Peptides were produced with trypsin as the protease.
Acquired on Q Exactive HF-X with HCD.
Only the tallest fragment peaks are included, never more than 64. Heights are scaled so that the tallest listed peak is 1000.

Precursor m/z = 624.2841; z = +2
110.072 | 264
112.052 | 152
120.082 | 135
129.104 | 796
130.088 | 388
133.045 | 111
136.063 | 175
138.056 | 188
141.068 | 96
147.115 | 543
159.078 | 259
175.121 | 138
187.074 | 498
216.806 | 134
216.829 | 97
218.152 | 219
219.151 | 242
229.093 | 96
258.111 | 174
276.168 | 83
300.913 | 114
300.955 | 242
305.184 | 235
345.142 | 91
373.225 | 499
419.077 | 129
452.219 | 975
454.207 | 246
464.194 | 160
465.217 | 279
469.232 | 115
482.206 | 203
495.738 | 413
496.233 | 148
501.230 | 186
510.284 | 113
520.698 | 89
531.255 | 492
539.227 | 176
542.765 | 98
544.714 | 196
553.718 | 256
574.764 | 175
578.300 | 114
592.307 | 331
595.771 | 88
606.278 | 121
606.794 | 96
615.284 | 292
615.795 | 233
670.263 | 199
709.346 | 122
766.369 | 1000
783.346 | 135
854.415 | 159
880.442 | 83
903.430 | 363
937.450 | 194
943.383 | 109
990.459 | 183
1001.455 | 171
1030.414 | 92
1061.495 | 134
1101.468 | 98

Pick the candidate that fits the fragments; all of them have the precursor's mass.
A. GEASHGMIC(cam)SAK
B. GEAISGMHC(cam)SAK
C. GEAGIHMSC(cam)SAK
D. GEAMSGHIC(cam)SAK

A: GEASHGMIC(cam)SAK.

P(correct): 90%
Assigned peaks:
y1: 147.115
y2: 218.152
y3: 305.184
y4: 465.217
y5: 578.300
y6: 709.346
y7: 766.369
y8: 903.430
y8++: 452.219
y9: 990.459
y9++: 495.738
y10: 1061.495
y10++: 531.255
y11++: 595.771
b2: 187.074
b3: 258.111
b4: 345.142
b5: 482.206
b6: 539.227
b7: 670.263
b8: 783.346
b9: 943.383
b10: 1030.414
b11: 1101.468
y1-H2O: 129.104
y1-NH3: 130.088
b5-H2O: 464.194
a2: 159.078
a5: 454.207
prec-H2O++: 615.284
Imm-H: 110.072
Imm-C(cam): 133.045
Further peaks fit a co-eluting peptide: VFM(ox)DQTHPTR [z=2] - y1 175.121, y2 276.168, y3 373.225, y4 510.284, y7 854.415, y8 1001.455